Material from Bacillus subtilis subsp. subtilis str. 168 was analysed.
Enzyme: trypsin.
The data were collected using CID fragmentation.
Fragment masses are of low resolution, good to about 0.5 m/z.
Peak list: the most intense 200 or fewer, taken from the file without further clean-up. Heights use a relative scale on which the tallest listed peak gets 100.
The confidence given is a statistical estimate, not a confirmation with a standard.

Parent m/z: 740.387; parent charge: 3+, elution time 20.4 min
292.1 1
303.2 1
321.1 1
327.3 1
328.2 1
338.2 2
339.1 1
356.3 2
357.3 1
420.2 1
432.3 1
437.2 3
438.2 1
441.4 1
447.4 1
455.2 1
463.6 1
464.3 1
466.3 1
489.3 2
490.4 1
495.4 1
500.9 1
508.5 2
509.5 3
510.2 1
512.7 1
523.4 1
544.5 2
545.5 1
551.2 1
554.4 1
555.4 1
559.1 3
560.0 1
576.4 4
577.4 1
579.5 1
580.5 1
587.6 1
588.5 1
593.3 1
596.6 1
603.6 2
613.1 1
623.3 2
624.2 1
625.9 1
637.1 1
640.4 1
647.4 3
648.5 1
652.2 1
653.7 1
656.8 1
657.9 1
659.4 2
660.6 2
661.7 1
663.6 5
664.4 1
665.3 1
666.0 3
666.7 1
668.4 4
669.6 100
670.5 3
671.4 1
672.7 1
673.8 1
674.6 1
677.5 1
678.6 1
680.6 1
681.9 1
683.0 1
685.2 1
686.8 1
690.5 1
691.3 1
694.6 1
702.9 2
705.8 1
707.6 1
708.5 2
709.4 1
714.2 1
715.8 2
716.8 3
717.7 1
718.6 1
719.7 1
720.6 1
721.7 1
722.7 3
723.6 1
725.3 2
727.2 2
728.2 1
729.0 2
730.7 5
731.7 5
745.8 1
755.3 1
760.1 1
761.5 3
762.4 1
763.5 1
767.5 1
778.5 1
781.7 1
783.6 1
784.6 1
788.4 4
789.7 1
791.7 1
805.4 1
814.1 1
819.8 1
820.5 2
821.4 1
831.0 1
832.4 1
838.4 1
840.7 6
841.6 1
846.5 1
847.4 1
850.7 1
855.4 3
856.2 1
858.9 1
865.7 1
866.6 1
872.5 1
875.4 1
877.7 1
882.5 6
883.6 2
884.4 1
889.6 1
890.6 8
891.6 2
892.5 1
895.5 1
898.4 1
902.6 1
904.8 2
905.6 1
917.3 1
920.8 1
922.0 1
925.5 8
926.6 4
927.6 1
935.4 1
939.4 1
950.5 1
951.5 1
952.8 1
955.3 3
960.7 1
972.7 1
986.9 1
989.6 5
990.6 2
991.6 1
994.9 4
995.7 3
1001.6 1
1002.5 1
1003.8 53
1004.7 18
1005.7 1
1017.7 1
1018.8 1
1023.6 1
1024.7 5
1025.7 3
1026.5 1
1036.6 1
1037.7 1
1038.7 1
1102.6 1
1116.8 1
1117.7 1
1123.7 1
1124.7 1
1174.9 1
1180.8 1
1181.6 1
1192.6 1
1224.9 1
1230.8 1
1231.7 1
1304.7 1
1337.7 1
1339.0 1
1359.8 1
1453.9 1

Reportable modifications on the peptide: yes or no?
Nope.

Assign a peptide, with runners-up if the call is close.
1) NVPTKNIDYGKVENASGGTVR, near certain

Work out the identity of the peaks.
669.6,y13 2+
1003.8,y19 2+
890.6,y9
882.5,b8
840.7,y16 2+
989.6,y10
576.4,y6
761.5,y8
647.4,y7
955.3,y18 2+
727.2,y14 2+
990.6,y10 13C
904.8,y17 2+
891.6,y9 13C
883.6,b8 13C
577.4,y6 13C
648.5,y7 13C
762.4,y8 13C